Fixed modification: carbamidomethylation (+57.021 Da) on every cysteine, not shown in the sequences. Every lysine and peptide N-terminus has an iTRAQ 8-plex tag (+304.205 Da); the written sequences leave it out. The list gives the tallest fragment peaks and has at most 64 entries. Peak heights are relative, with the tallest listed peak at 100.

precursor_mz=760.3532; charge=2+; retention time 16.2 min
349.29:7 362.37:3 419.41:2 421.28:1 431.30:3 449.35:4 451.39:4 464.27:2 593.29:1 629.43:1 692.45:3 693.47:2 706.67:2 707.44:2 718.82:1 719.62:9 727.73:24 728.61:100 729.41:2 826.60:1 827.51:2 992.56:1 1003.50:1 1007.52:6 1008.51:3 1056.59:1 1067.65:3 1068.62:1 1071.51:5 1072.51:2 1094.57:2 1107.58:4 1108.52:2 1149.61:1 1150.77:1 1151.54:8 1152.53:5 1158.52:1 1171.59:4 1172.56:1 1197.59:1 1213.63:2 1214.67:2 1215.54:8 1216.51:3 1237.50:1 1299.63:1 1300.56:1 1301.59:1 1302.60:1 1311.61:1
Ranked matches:
  GSPM[Oxidation]SFEDSSR	probable
Modifications: oxidation on M4; Molecular formula: C55[13C]7H98N17[15N]O24S; Theoretical neutral mass: 1518.6927 Da; Mass error: -0.6 ppm; Explained intensity: 13%; Bonds covered: 4 of 10; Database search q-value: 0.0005; Observed mass: 1518.692 Da; Residues whose order the peaks leave open: P3-E7, S9-R11
Fragment matches: 349.29 y3+; 362.37 b1+; 431.30 b2-H2O+; 449.35 b2+; 464.27 y4+; 1056.59 b7+; 1071.51 y9+; 1072.51 y9+ 13C; 1171.59 b8+; 1172.56 b8+ 13C

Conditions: Source species: Rattus rattus. Sample details: material: INS-1E insulinoma cells; strain: INS-1E. The enzyme used for digestion was trypsin. Note that the data were acquired on LTQ Orbitrap Velos with CID fragmentation. Expect fragment mass errors of up to 0.5 m/z.